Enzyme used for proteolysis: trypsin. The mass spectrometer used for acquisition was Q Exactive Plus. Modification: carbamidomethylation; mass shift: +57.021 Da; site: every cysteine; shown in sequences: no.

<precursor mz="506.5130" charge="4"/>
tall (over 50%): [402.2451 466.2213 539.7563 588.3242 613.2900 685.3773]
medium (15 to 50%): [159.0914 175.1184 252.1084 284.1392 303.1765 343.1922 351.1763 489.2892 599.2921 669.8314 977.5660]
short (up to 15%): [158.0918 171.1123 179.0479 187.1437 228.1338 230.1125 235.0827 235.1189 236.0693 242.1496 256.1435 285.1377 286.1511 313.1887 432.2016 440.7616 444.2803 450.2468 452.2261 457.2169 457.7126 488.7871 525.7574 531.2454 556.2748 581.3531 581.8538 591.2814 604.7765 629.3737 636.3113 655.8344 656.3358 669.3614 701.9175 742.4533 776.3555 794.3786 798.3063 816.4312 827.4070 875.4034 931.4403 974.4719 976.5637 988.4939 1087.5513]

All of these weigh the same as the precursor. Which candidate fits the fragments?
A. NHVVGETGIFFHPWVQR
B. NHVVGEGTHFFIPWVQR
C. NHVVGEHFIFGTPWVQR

B = NHVVGEGTHFFIPWVQR. b and y ion matches: 12 for A, 16 for B and 11 for C.

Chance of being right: 99%
Ion assignments: y(1)-NH3 = 158.09 | imm. W = 159.09 | y(1) = 175.12 | internal-VQ = 228.13 | b(2)-NH3 = 235.08 | b(2) = 252.11 | internal-PW-CO = 256.14 | internal-PW = 284.14 | y(2)-NH3 = 286.15 | y(2) = 303.18 | y(5)++ = 343.19 | b(3) = 351.18 | y(3) = 402.25 | internal-HFF = 432.20 | b(4) = 450.25 | b(9)-H2O++ = 457.22 | b(9)-NH3++ = 457.71 | b(9)++ = 466.22 | b(10)-NH3++ = 531.25 | b(10)++ = 539.76 | y(4) = 588.32 | b(11)-NH3++ = 604.78 | b(11)++ = 613.29 | b(6) = 636.31 | b(12)++ = 669.83 | y(5) = 685.38 | b(8) = 794.38 | b(9) = 931.44